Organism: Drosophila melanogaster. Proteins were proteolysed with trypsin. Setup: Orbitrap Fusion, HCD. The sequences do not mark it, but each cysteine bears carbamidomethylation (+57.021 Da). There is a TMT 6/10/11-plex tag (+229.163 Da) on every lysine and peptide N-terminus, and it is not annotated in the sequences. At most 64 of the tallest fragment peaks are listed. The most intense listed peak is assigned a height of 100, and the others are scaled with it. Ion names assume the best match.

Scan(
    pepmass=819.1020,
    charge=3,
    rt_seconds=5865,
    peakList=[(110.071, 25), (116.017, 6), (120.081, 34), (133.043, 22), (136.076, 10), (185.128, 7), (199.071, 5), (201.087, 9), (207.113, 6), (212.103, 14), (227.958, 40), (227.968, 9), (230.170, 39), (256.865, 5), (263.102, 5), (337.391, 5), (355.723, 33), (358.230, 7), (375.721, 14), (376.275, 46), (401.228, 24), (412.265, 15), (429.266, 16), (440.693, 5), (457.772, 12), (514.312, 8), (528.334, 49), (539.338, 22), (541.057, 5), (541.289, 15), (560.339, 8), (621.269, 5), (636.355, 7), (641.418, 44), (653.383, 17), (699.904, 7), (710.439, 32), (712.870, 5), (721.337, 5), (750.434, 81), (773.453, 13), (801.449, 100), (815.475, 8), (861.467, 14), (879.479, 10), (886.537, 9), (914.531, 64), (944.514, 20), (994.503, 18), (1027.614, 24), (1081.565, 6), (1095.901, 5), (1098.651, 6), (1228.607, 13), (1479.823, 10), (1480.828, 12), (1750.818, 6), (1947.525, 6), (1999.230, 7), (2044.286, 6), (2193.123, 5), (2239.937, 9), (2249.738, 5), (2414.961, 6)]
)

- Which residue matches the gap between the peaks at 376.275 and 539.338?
  Between the peaks lies a gap of 163.063, matching tyrosine (Y), for which the residue mass is 163.063.

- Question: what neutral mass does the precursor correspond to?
  Using (m/z − 1.00728) × 3, the mass is 2454.284 Da.

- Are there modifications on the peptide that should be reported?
  No, none.

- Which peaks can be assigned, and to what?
  y1 +K 376.275 | y2 +Y 539.338 | y3 +N 653.383 | y4 +P 750.434 | y4^2 375.721 | y5 +E 879.479 | y6 +D 994.503 | y8 +SF 1228.607 | b1 +Q 358.230 | b2 +A 429.266 | b3 +V 528.334 | b4 +L 641.418 | b5 +C 801.449 | b6 +I 914.531 | b7 +L 1027.614 | b8 +A 1098.651 | y3-NH3 636.355 | y5-H2O 861.467 | a5 773.453 | a6 886.537 | LA internal 185.128 | AE internal 201.087 | PN internal 212.103 | FD internal 263.102 | imm(F) 120.081 | imm(C(cam)) 133.043 | imm(Y) 136.076 | tag ion 230.170

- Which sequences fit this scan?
  QAVLCILAESFDEPNYK [99%]

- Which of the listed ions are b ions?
  b1, b2, b3, b4, b5, b6, b7 and b8.

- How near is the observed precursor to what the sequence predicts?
  That is an error of -1.2 ppm, since the calculated m/z is 819.1030.